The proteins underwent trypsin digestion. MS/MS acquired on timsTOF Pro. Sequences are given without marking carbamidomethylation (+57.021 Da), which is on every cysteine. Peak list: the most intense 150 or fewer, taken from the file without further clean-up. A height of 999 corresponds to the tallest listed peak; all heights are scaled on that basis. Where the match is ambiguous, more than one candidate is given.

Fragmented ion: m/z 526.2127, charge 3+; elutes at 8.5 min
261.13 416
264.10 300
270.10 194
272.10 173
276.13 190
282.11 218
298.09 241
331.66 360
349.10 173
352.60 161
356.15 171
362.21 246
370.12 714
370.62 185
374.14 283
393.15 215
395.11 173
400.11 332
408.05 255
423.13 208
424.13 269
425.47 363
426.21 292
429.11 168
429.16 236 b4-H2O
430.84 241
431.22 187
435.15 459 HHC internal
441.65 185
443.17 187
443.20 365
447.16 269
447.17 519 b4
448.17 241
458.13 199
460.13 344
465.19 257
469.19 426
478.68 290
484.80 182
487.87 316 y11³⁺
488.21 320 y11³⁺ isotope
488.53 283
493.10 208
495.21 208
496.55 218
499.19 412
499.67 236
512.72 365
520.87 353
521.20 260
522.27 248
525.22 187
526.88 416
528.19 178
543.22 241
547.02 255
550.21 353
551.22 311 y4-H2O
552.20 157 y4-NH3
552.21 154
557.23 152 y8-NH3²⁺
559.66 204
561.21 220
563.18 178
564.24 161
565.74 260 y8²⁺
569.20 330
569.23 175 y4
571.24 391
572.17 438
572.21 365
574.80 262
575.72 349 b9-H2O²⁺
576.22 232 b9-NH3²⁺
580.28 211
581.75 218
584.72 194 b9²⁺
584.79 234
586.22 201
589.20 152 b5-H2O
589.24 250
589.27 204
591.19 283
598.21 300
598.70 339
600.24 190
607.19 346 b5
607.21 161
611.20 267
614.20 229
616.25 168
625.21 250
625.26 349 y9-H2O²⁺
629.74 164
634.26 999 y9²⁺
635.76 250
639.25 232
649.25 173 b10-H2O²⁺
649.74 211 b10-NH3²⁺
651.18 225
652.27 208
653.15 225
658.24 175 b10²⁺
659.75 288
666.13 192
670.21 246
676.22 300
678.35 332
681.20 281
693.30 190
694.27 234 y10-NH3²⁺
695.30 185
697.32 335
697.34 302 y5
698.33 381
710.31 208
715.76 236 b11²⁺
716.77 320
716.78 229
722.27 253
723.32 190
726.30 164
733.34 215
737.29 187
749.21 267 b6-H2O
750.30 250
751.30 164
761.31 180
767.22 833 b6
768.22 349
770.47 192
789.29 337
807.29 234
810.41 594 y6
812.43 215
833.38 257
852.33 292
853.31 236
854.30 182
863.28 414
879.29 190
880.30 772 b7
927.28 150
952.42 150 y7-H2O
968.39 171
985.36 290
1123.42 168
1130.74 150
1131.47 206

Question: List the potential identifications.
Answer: DGHHCCLKCFDK (prob. 95%)